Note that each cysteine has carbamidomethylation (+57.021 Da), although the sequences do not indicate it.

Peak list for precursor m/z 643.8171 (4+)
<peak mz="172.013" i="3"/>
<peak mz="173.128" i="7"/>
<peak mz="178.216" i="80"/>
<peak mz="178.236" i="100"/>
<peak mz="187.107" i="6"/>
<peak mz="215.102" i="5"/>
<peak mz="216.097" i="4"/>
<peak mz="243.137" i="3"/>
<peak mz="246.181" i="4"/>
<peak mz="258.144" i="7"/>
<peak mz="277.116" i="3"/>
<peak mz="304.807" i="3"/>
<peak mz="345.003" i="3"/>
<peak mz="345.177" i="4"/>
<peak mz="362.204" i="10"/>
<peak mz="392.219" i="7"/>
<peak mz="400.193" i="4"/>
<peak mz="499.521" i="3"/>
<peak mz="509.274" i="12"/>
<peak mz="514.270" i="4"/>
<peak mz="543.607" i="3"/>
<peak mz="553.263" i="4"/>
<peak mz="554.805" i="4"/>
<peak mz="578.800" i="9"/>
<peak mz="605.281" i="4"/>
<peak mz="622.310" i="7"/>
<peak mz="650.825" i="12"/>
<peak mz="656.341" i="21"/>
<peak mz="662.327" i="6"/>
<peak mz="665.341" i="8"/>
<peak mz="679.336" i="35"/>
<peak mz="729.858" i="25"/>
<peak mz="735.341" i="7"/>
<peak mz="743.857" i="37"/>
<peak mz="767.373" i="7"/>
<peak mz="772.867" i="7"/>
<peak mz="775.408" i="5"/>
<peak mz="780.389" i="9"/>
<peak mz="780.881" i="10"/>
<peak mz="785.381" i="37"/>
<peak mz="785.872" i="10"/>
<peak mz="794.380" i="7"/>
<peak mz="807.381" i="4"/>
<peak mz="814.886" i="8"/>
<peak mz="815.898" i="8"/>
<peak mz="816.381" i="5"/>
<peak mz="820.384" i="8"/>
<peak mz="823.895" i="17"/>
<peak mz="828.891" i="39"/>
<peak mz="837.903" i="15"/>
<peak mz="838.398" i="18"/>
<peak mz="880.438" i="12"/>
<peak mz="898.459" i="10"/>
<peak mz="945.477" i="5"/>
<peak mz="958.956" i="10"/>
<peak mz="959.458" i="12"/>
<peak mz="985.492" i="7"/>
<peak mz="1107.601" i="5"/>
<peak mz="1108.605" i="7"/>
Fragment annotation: {"internal-SQ": 216.097, "y2-NH3": 258.144, "internal-FE": 277.116, "y3-NH3": 345.177, "y3": 362.204, "b6++": 392.219, "b3": 400.193, "y4": 509.274, "b8++": 514.270, "b9++": 578.800, "b10++": 622.310, "b11++": 650.825, "y5": 656.341, "b12++": 679.336, "b13-NH3++": 735.341, "b13++": 743.857, "y6-H2O": 767.373, "y6": 785.381, "b14-NH3++": 785.872, "b14++": 794.380, "b15-H2O++": 828.891, "b15++": 837.903, "b15++ iso1": 838.398, "y7": 898.459, "b17++": 958.956, "b17++ iso1": 959.458, "y8": 985.492}
Proposed peptide: RNENIRPFESGGETSLEFFSQK (99%)
Mods: none; Monoisotopic mass: 2571.2354 Da; Mass error: +1.5 ppm; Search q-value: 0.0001; Measured neutral mass: 2571.239 Da

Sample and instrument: Sample origin: Arabidopsis thaliana. Recorded for this sample: strain: Col-0; method: IP-MS, 140 min gradient, Orbitrap. Digestion was done with trypsin. Peptides were fragmented with HCD.